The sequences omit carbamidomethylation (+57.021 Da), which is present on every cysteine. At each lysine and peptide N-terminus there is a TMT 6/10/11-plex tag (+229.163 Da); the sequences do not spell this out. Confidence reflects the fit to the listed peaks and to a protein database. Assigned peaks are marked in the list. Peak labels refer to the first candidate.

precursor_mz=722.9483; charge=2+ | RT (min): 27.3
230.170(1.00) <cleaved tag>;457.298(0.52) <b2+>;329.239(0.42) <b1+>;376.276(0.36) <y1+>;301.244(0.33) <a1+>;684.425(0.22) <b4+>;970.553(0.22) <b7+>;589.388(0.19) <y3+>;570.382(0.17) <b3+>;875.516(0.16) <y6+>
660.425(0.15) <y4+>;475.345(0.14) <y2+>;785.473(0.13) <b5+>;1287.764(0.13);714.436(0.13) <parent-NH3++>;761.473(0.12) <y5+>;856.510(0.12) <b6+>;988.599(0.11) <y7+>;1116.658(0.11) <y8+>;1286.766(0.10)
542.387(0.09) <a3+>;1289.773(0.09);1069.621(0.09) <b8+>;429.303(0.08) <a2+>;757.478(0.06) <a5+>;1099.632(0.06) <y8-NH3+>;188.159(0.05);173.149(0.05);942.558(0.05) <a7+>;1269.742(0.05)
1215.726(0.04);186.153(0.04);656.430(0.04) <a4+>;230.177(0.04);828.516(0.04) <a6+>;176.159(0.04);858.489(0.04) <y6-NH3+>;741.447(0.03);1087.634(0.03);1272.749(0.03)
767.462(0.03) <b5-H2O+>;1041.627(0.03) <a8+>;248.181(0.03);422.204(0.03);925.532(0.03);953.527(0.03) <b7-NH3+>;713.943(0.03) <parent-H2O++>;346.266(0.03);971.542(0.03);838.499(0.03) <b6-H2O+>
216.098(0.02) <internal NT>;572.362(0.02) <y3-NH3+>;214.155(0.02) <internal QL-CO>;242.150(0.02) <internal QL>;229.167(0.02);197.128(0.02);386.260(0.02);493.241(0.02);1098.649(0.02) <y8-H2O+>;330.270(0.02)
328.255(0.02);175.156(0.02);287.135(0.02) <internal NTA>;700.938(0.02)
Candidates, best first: {"VQLNTANVK": "very strong, 99%"}
Precursor error: +0.4 ppm
Share of listed intensity explained: 84%
Bond coverage: 8 of 8
Species: Rattus norvegicus

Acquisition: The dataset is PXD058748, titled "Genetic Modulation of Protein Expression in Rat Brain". Organism: Rattus norvegicus. Recorded for this sample: material: whole brain. Digestion of the proteins employed trypsin. Which instrument and fragmentation? Orbitrap Fusion and HCD.